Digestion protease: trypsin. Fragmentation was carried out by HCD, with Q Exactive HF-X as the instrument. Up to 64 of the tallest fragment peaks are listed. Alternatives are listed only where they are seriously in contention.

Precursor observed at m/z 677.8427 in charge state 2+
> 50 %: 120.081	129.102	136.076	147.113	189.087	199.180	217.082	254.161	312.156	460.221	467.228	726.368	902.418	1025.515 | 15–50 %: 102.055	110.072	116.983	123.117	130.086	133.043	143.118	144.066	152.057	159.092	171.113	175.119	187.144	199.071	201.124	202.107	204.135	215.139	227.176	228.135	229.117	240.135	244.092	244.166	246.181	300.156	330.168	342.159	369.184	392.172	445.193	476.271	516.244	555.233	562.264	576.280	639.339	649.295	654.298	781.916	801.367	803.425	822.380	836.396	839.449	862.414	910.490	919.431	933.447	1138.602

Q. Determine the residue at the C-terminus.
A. Lysine, written K.

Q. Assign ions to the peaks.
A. 147.113 (y1 +K) | 246.181 (y2 +V) | 476.271 (y4 +TQ[Deamidated]) | 639.339 (y5 +Y) | 726.368 (y6 +S) | 839.449 (y7 +L) | 910.490 (y8 +A) | 1025.515 (y9 +D) | 1138.602 (y10 +L) | 217.082 (b2 +DT) | 330.168 (b3 +L) | 445.193 (b4 +D) | 129.102 (y1-H2O) | 130.086 (y1-NH3) | 199.071 (b2-H2O) | 312.156 (b3-H2O) | 189.087 (a2) | 300.156 (int LDA) | 136.076 (imm. Y)

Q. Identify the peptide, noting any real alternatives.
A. DTLDALSYTQ[Deamidated]VK
Confidence: near certain